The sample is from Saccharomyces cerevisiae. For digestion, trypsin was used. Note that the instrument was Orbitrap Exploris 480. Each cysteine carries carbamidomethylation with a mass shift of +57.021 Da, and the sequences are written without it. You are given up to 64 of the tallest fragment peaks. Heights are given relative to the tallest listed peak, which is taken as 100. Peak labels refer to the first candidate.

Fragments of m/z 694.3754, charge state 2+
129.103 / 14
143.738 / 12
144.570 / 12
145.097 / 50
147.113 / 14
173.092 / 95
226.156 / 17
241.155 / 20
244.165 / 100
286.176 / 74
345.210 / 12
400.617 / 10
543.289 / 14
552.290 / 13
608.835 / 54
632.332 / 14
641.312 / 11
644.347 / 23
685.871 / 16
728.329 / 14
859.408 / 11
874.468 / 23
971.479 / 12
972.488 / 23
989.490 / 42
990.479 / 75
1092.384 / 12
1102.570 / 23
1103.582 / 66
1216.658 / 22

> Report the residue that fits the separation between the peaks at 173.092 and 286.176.
Taking the difference yields 113.084, in agreement with leucine or isoleucine (L/I), residue mass 113.084.

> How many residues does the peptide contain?
Residue count: 13.

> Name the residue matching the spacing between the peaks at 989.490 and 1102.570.
The separation is 113.080, consistent with leucine or isoleucine (L/I) at residue mass 113.084.

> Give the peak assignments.
147.113 y1 +K
244.165 y2 +P
345.210 y3 +T
874.468 y8
989.490 y9 +D
1102.570 y10 +I
173.092 b2 +TA
286.176 b3 +L
129.103 y1-H2O
226.156 y2-H2O
971.479 y9-H2O
145.097 a2

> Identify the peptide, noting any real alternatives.
TALIDDKQSATPK
Reliability: confident

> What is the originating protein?
Tricarboxylate transport protein (CTP1, P38152), residues 135 to 147.

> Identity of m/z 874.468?
The signal at m/z 874.468 corresponds to y8, namely the last 8 residues (DKQSATPK), charge 1+.

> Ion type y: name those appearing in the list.
y1, y2, y3, y8, y9 and y10.